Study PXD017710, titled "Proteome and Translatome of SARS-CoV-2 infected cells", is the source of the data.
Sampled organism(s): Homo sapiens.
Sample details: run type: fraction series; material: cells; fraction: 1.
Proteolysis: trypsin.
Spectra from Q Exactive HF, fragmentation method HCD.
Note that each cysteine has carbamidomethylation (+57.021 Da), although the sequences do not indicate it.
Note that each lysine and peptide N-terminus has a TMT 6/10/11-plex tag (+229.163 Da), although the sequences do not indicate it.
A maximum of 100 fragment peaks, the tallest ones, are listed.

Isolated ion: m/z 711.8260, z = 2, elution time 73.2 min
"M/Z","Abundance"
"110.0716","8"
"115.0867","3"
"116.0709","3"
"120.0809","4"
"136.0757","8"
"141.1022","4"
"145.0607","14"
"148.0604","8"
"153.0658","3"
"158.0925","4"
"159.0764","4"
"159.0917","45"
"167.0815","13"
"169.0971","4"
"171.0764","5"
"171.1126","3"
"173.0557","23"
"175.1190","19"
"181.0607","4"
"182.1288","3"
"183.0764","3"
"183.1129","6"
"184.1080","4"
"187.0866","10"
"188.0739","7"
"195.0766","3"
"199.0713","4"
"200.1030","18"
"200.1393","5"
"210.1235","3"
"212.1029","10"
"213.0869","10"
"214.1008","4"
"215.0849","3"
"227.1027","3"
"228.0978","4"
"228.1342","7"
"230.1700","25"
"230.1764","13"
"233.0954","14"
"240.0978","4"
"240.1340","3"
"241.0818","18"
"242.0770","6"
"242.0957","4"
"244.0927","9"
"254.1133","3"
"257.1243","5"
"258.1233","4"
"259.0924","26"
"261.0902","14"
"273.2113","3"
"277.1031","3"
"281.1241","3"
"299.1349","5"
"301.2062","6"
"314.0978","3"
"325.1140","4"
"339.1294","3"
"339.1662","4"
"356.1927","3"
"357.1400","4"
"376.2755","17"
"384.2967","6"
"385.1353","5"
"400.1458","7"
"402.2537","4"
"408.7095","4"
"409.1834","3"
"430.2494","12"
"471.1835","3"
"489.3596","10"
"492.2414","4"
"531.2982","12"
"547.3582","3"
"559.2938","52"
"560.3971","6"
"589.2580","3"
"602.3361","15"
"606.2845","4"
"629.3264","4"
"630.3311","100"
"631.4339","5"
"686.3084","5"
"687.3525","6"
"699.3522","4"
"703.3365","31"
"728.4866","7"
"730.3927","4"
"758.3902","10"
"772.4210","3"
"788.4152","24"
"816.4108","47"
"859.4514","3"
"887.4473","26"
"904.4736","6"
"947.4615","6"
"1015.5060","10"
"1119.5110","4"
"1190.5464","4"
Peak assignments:
  148.0604 y1 +E
  277.1031 y2 +E
  301.2062 b1 +A
  430.2494 b2 +E
  559.2938 b3 +E
  630.3311 b4 +A
  816.4108 b5 +W
  887.4473 b6 +A
  1015.5060 b7 +Q
  259.0924 y2-H2O
  273.2113 a1
  402.2537 a2
  531.2982 a3
  602.3361 a4
  788.4152 a5
  859.4514 a6
  159.0917 W immonium
  230.1700 intact tag
Ranked matches:
  AEEAWAQMEE (confidence 99%)
Mods: only the fixed ones | Elemental formula: C58[13C]4H92N13[15N]O22S | Calculated monoisotopic mass: 1421.6336 Da | Precursor error: +2.7 ppm | Explained intensity: 44% | Backbone bonds with an ion: 9 of 9 | From protein: Eukaryotic elongation factor 2 kinase (EEF2K, O00418) | Position in protein: 716-725